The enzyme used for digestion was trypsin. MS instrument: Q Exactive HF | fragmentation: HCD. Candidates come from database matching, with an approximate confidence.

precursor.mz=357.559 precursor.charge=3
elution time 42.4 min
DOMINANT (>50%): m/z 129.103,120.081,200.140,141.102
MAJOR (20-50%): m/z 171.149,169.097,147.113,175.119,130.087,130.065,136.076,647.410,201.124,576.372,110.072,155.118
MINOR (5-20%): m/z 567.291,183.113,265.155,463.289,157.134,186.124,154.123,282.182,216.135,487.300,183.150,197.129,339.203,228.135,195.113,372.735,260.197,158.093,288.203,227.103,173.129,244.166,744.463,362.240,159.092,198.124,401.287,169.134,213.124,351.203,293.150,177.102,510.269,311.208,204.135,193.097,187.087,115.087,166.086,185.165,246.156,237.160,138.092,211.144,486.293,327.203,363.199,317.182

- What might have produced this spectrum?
  NIVPALTSKK, 0.99

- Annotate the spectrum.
  129.103 is y1-H2O | 130.087 is y1-NH3 | 147.113 is y1 | 200.140 is a2 | 228.135 is b2 | 282.182 is int. PAL | 317.182 is int. TSK | 327.203 is b3 | 362.240 is y3 | 372.735 is y7^2 | 463.289 is y4 | 576.372 is y5 | 647.410 is y6 | 744.463 is y7

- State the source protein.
  ATP-dependent (S)-NAD(P)H-hydrate dehydratase (Naxd, Q9CZ42), residues 55 to 64.

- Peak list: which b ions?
  b2 and b3.

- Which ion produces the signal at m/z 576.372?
  Identity of m/z 576.372: y5 - the last 5 residues (LTSKK), charge 1+.